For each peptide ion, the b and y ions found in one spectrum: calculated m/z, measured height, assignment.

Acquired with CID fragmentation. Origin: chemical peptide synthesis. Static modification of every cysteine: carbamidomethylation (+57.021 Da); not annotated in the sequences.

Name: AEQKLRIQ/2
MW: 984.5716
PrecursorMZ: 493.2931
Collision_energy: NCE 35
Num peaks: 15
147.076 7 y(1)
201.087 24 b(2)
260.160 13 y(2)
329.146 20 b(3)
363.716 18 b(6)²⁺
393.253 98 y(6)²⁺
416.262 76 y(3)
420.259 22 b(7)²⁺
457.241 36 b(4)
529.346 100 y(4)
570.325 20 b(5)
657.441 60 y(5)
726.426 22 b(6)
785.499 31 y(6)
839.510 24 b(7)

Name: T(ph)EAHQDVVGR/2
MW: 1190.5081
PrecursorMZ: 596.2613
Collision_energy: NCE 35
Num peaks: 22
175.119 4 y(1)
232.140 8 y(2)
311.064 4 b(2)
331.209 8 y(3)
382.101 6 b(3)
405.714 100 y(7)²⁺
430.277 22 y(4)
431.161 5 b(7)²⁺
441.233 44 y(8)²⁺
480.695 4 b(8)²⁺
505.754 33 y(9)²⁺
509.206 4 b(9)²⁺
519.160 10 b(4)
545.304 12 y(5)
647.219 3 b(5)
673.363 11 y(6)
762.245 9 b(6)
810.422 25 y(7)
861.314 5 b(7)
881.459 3 y(8)
960.382 4 b(8)
1017.404 6 b(9)

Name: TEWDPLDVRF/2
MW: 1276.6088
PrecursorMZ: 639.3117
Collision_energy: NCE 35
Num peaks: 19
231.098 33 b(2)
322.187 19 y(2)
373.713 11 y(6)²⁺
417.177 14 b(3)
421.256 28 y(3)
524.267 47 y(8)²⁺
532.204 41 b(4)
536.283 11 y(4)
556.772 31 b(9)²⁺
588.788 3 y(9)²⁺
629.257 2 b(5)
649.367 2 y(5)
742.341 6 b(6)
746.420 100 y(6)
857.368 15 b(7)
861.446 41 y(7)
956.436 15 b(8)
1047.526 78 y(8)
1112.537 3 b(9)